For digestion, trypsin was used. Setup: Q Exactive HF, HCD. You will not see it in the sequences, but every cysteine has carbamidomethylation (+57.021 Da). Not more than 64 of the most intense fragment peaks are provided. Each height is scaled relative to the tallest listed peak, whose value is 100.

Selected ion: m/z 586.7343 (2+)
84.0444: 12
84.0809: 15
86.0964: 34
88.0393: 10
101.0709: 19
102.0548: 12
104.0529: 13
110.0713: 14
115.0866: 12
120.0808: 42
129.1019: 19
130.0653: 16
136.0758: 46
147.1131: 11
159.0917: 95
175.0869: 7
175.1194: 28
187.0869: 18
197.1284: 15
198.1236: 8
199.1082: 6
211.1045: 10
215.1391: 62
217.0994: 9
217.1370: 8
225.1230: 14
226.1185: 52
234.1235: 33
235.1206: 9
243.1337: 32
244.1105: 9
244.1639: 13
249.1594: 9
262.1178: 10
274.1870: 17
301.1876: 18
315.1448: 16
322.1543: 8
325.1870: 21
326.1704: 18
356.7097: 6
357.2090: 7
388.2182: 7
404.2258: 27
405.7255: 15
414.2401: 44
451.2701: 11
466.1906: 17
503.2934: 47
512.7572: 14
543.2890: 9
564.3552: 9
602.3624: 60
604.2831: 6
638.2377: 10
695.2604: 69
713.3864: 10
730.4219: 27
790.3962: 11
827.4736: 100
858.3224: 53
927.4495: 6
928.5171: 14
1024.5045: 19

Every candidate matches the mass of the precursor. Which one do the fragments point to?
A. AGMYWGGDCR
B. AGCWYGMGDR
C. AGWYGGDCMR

C - AGWYGGDCMR. Matching the b and y ions to the spectrum gives 1 for A, 3 for B and 6 for C.

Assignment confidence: near certain, 99%
Explained peaks:
- 159.0917: imm(W)
- 695.2604: y6
- 858.3224: y7
- 136.0758: imm(Y)
- 175.1194: y1
- 101.0709: a2
- 466.1906: y3
- 315.1448: b3
- 104.0529: imm(M)
- 638.2377: y5
- 88.0393: imm(D)
Probable co-eluting peptide: ELTPQVVSAAR/2 at m/z 585.83, with b2 243.1337, y4 404.2258, y5 503.2934, y6 602.3624, y7 730.4219, y8 827.4736, y9 928.5171